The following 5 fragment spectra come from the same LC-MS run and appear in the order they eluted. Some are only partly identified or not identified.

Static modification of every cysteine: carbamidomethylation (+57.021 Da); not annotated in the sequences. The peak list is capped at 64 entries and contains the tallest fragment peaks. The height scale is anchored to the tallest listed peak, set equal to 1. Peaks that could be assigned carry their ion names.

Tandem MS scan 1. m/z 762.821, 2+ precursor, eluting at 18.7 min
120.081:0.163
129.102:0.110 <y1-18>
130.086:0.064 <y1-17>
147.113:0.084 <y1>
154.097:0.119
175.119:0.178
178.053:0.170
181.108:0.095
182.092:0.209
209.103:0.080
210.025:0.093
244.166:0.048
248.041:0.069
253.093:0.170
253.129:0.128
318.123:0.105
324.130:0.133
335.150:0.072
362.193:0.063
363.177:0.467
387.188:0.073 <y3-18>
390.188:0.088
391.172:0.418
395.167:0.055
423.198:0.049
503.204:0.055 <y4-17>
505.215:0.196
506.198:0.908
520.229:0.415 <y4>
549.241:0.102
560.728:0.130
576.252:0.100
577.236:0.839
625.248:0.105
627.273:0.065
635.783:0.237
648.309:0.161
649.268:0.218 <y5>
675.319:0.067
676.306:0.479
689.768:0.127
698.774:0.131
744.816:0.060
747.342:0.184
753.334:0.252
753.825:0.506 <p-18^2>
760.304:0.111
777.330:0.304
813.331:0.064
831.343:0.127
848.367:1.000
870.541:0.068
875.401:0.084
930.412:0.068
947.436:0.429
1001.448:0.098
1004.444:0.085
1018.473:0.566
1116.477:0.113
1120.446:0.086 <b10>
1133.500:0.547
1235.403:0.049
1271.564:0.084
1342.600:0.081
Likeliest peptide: ALQPLEEGEDEEK plus a calcium ion in place of two protons (+37.947 Da), site not determined
Estimated probability: 40%
Next best: nothing close
Observed mass: 1523.627 Da

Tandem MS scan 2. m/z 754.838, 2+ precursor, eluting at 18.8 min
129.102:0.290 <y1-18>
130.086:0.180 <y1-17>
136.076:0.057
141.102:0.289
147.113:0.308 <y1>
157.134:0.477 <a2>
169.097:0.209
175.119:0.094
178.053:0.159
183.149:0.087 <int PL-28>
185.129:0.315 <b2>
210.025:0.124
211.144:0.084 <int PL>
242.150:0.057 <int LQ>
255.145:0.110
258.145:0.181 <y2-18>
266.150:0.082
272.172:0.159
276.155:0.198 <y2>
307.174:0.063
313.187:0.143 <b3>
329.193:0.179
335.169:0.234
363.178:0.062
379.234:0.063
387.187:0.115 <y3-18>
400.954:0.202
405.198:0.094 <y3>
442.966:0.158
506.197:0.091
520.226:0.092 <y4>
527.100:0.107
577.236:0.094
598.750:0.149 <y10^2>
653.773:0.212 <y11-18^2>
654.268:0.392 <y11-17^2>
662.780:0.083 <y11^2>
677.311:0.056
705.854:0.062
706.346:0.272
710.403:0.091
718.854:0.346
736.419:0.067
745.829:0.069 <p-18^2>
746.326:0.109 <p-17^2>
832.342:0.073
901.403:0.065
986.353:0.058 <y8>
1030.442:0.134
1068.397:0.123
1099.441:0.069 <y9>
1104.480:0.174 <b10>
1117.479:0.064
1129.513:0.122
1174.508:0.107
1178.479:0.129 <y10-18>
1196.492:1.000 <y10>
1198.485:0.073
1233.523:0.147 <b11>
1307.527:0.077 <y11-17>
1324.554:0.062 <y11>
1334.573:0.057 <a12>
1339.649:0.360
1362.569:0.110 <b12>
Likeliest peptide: ALQPLEEGEDEEK with a sodium ion in place of a proton (+21.982 Da) (unlocalised)
Estimated probability: 90%
Next best: nothing close
Protein match: Major vault protein (MVP, Q14764)
Residues: 336-348
Species: Homo sapiens
Observed mass: 1507.661 Da

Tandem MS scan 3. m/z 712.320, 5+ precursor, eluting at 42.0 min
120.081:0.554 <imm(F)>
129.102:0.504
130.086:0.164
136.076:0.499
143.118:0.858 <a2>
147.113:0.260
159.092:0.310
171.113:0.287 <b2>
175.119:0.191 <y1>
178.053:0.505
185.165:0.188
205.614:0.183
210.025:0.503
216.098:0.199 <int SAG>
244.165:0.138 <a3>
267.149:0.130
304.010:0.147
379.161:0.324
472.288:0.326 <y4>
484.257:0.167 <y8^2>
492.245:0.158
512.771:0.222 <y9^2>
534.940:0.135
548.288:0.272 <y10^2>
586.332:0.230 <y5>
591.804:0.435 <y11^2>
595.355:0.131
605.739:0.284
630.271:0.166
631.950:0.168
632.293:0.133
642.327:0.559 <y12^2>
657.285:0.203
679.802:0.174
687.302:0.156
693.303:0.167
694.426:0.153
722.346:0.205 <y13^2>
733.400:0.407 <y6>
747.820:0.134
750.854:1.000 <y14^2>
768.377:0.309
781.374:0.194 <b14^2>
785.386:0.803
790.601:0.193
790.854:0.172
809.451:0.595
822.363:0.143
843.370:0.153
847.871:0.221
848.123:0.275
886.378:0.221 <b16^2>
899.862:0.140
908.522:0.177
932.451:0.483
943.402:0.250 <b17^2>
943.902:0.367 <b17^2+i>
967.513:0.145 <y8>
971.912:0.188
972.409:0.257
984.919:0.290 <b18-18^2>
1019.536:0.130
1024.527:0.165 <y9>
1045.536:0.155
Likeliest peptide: GLTEGLHGFHVHEFGDNTAGCTSAGPHFNPLSR, carrying a calcium ion in place of two protons (+37.947 Da) at an undetermined site
Estimated probability: 40%
Next best: nothing close
Observed mass: 3556.564 Da

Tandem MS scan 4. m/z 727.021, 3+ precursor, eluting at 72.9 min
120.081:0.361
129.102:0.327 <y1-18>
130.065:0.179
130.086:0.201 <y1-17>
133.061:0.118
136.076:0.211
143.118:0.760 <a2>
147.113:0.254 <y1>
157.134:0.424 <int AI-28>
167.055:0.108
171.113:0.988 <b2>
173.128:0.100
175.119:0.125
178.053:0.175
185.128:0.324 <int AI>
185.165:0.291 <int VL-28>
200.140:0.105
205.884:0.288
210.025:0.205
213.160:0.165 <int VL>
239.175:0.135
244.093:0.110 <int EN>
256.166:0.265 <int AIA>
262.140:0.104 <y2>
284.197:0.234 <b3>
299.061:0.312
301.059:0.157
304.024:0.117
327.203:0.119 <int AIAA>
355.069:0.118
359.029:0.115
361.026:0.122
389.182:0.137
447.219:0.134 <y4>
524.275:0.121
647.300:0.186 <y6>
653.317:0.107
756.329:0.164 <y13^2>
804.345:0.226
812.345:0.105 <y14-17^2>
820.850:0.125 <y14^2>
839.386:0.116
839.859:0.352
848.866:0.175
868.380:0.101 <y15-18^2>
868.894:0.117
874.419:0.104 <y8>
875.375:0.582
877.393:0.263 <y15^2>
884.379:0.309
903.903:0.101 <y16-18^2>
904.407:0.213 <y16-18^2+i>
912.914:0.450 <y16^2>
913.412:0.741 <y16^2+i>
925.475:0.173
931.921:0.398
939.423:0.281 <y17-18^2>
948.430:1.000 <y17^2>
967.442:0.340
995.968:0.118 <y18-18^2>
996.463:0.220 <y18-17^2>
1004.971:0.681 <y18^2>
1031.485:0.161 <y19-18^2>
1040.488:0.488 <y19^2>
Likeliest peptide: VAIAALEVLEEENLAENADK with a calcium ion in place of two protons (+37.947 Da) (unlocalised)
Estimated probability: 90%
Next best: nothing close
Protein match: Ornithine aminotransferase, mitochondrial (OAT, P04181)
Residues: 332-351
Species: Homo sapiens
Observed mass: 2178.041 Da

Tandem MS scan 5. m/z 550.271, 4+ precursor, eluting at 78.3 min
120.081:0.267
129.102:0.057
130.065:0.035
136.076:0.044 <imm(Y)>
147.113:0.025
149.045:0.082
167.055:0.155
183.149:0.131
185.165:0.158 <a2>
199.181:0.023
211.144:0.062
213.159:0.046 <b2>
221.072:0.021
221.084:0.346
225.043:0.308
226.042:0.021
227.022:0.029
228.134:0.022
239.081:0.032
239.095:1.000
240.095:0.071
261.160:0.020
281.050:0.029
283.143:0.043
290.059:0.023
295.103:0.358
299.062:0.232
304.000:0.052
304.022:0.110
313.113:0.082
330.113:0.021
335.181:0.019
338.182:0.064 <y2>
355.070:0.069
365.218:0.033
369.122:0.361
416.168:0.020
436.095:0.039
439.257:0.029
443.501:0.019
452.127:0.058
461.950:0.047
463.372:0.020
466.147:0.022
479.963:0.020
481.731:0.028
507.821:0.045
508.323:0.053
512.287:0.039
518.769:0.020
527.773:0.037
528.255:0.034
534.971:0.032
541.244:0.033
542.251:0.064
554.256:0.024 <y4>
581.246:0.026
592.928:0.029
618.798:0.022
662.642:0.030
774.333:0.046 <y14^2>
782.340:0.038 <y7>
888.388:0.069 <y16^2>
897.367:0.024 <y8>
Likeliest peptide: LVPLLDTGDIIIDGGNSEYR and a calcium ion in place of two protons (+37.947 Da), position not fixed by the fragments
Estimated probability: 40%
Next best: nothing close
Observed mass: 2197.055 Da

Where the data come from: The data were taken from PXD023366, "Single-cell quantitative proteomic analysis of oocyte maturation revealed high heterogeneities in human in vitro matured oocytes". Biological source: Homo sapiens. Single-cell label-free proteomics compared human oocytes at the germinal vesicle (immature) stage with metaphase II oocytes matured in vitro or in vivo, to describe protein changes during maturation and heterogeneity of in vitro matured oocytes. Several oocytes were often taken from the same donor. Experimental condition: material: oocyte (single cell); time: metaphase II; treatment: in vitro maturation. Enzymatic digestion was performed using trypsin. Fragmentation was carried out by HCD, with Q Exactive HF as the instrument.